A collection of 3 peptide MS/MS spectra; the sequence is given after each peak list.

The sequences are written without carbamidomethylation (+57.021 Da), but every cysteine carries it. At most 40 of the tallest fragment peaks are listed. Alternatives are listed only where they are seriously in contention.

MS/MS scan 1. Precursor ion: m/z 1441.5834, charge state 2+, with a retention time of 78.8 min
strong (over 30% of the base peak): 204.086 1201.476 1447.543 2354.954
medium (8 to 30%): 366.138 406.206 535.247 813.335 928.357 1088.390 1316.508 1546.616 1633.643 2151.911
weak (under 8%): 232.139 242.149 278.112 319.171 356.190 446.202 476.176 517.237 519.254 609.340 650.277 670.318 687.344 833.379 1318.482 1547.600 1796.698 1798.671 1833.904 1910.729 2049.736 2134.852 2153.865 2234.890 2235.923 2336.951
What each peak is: 232.139 is y2, 319.171 is y3, 406.206 is y4, 535.247 is y5, 650.277 is y6, 813.335 is y7, 928.357 is y8, 1088.390 is y9, 1201.476 is y10, 1316.508 is y11, 1447.543 is y12, 1546.616 is y13, 1633.643 is y14, 1796.698 is y15, 1910.729 is y16, 242.149 is b2, 356.190 is b3, 519.254 is b4, 517.237 is y5-H2O, 687.344 is b6-H2O, 204.086 is oxonium HexNAc, 366.138 is oxonium HexHexNAc, 2151.911 is Y0, 2354.954 is Y1, 278.112 is NY internal
Best hit: IQN[+730.2644]YSVMDICDYDESSGR
How sure: 90%
PTMs: an N-glycan of composition HexNAc2Hex2 on N3 | Neutral mass: 2881.152 Da

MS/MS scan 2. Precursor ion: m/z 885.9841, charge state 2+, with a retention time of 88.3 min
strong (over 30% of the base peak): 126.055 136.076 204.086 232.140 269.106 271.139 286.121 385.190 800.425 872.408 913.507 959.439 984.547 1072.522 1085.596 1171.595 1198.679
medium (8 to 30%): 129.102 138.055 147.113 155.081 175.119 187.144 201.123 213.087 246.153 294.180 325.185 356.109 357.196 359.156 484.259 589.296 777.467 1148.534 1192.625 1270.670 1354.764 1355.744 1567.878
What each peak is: 175.119 is y1, 232.140 is y2, 800.425 is y8, 913.507 is y9, 984.547 is y10, 1085.596 is y11, 1198.679 is y12, 1354.764 is y14, 271.139 is b3, 484.259 is y10-NH3²⁺, 138.055 is oxonium HexNAc fragment, 204.086 is oxonium HexNAc, 1567.878 is Y0
Best hit: VNGVLTALPVSVADGR + O-linked sugar of composition HexNAc1 (+203.079 Da) (site open)
How sure: 90%
Neutral mass: 1769.954 Da

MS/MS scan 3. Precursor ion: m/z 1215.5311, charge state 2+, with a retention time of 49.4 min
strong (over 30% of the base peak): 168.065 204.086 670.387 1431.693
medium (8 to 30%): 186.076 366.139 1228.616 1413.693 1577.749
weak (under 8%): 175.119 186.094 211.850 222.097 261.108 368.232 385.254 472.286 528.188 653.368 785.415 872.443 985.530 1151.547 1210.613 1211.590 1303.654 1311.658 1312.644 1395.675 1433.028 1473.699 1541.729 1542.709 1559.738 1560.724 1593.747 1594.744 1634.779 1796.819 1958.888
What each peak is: 175.119 is y1, 385.254 is y3, 472.286 is y4, 670.387 is y6, 785.415 is y7, 872.443 is y8, 985.530 is y9, 368.232 is y3-NH3, 653.368 is y6-NH3, 168.065 is oxonium HexNAc-2H2O, 186.076 is oxonium HexNAc-H2O, 204.086 is oxonium HexNAc, 366.139 is oxonium HexHexNAc, 528.188 is oxonium Hex2HexNAc, 1228.616 is Y0, 1431.693 is Y1, 1577.749 is Y1+Fuc, 1634.779 is Y2, 1796.819 is Y3, 1958.888 is Y4
Best hit: EN[+1200.4280]ISDPTSPLR isolated at M+1
How sure: 90%
PTMs: an N-glycan of composition HexNAc2Hex4Fuc1 on N2 | Neutral mass: 2429.048 Da (M+1 peak)

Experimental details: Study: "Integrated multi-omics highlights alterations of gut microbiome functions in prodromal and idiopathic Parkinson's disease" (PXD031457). Multi-omics study (metagenomics, metatranscriptomics, metabolomics and metaproteomics) of fecal microbiomes from people with Parkinson's disease, people with idiopathic REM sleep behaviour disorder (a prodrome of Parkinson's disease) and healthy controls. These runs are label-free metaproteomics of stool samples, aimed at functional differences of the gut microbiome between the groups. Fecal proteins reduced (DTT), alkylated (iodoacetamide), SP3 bead clean-up, trypsin digestion, two peptide elution fractions; nanoLC on Acclaim PepMap C18 coupled via TriVersa NanoMate to Q Exactive HF, full MS 350-1550 m/z at 120,000 resolution, label-free. Experimental condition: organism: human gut metagenome; material: feces. Digestion of the proteins employed trypsin. The mass spectrometer used for acquisition was Q Exactive HF.